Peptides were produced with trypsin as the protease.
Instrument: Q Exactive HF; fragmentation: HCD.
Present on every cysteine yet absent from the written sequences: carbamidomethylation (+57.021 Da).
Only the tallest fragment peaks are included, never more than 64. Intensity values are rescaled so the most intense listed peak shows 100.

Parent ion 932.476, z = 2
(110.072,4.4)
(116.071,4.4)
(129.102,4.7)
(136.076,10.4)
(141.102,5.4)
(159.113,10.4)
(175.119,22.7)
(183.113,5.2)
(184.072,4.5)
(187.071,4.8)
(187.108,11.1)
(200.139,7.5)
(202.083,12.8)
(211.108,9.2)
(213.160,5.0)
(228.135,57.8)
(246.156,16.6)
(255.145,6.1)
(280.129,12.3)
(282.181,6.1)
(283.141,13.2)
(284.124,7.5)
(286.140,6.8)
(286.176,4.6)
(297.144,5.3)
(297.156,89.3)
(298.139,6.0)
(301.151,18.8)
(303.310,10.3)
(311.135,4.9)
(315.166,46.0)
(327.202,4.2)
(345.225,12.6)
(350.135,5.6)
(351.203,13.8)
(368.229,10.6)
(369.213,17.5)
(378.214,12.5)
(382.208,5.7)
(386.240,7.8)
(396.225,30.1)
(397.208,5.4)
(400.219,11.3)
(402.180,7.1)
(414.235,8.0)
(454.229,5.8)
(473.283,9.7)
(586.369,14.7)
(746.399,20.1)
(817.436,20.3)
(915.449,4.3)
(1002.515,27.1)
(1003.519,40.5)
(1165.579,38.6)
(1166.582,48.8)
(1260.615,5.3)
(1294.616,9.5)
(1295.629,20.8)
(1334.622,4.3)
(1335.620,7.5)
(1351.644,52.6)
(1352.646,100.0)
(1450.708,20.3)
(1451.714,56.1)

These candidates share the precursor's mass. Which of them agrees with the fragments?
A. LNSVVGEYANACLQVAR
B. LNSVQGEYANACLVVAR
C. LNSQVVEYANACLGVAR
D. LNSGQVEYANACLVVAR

Selected: A, LNSVVGEYANACLQVAR.

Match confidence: 99%
Peak labels: immonium Y (136.076); int(SV-28) (159.113); y1 (175.119); int(NS-18) (184.072); int(GE) (187.071); int(SV) (187.108); a2 (200.139); int(NS) (202.083); b2-17 (211.108); b2 (228.135); y2 (246.156); int(NSV-18) (283.141); int(VGE) (286.140); int(SVV) (286.176); b3-18 (297.156); b3-17 (298.139); int(NSV) (301.151); b3 (315.166); y3 (345.225); int(GEY) (350.135); a4 (386.240); b4-18 (396.225); b4-17 (397.208); int(NSVV) (400.219); int(CLQ) (402.180); b4 (414.235); y4 (473.283); y5 (586.369); y6 (746.399); y7 (817.436); b9-18 (915.449); y9 (1002.515); y10 (1165.579); y10 iso1 (1166.582); y11 (1294.616); y12-17 (1334.622); y12 (1351.644); y13 (1450.708)